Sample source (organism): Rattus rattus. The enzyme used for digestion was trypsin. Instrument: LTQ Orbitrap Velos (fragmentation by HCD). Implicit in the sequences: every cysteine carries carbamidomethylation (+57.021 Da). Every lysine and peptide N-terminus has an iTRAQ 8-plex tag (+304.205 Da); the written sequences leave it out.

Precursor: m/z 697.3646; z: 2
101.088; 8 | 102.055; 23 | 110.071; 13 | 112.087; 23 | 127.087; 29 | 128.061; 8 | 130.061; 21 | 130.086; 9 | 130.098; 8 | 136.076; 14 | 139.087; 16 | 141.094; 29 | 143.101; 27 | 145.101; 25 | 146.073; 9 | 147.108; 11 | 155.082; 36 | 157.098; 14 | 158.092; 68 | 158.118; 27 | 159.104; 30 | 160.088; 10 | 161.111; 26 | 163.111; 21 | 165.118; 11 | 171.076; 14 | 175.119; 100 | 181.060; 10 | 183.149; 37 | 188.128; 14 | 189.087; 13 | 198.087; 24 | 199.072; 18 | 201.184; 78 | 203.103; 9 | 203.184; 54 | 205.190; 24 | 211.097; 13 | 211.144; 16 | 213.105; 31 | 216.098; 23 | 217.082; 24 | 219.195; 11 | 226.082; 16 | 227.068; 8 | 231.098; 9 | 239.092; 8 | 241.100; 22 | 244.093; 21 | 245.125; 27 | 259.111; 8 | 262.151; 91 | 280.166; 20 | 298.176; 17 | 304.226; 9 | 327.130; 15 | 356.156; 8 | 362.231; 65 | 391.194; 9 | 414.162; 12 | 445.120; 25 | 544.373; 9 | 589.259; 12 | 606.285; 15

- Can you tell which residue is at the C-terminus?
  Arginine, written R.

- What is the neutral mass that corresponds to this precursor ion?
  M = (m/z − 1.00728) × 2 = 1392.715 Da.

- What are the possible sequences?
  GPLSENTESR
ID confidence: secure
Alternatives: none close

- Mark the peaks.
  102.06: imm E, 112.09: imm R-17, 158.09: y1-17, 175.12: y1, 245.13: y2-17, 262.15: y2, 280.17: internal PLS-18, 298.18: internal PLS, 362.23: b1, 391.19: y3, 544.37: a3, 589.26: y5-17, 606.29: y5

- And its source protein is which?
  Small ribosomal subunit protein uS9m (Mrps9, A6INQ7, Rattus norvegicus), residues 177 to 186.